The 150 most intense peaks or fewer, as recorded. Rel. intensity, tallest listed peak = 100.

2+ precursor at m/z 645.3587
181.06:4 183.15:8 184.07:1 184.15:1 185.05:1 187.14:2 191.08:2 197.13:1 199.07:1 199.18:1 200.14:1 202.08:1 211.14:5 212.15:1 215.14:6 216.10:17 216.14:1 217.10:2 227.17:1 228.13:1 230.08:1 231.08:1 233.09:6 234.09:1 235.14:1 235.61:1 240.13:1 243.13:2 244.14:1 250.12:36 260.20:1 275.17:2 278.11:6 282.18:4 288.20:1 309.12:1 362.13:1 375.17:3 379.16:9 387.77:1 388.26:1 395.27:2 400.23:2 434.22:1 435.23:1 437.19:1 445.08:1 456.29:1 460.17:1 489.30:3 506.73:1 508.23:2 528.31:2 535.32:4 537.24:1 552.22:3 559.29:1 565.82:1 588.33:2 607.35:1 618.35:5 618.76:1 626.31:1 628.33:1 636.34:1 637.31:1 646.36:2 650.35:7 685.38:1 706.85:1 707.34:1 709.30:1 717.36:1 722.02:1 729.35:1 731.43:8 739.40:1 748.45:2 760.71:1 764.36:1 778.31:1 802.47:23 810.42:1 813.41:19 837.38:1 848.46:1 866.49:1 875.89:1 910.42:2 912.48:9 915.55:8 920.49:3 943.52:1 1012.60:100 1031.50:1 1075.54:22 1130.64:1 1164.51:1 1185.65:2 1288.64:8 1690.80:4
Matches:
1. NYPLAIETIQK - confident, 99%
Modifications: none | Calculated mass: 1288.7027 Da | Precursor mass error: +0.1 ppm | Intensity explained: 56% | Bonds covered: 9 of 10 | Precursor neutral mass: 1288.703 Da | Stretches of unproven order: Q10-K11
What each peak is: y2 (275.17), y3 (388.26), y4 (489.30), y5 (618.35), y6 (731.43), y7 (802.47), y8 (915.55), y9 (1012.60), y10^2 (588.33), b2 (278.11), b3 (375.17), b5 (559.29), a2 (250.12), int PL-28 (183.15), int TI-28 (187.14), int TI-18 (197.13), int PL (211.14), int TI (215.14), int IE (243.13), int PLA (282.18), int PLAI (395.27), int PL-28+i (184.15), int PL+i (212.15), int TI+i (216.14), int IE+i (244.14)

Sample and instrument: The sample was sourced from Flavobacterium johnsoniae. Conditions of this sample: strain: CJ1827 (streptomycin-resistant derivative of ATCC 17061); material: cell lysate; medium: Casitone Yeast Extract (CYE); extract: anti-GFP co-immunoprecipitation after DSSO cross-linking. Protease used: trypsin. Instrument = Q Exactive Plus. Processing: isotope clusters collapsed and converted to charge 1; other peaks left as measured.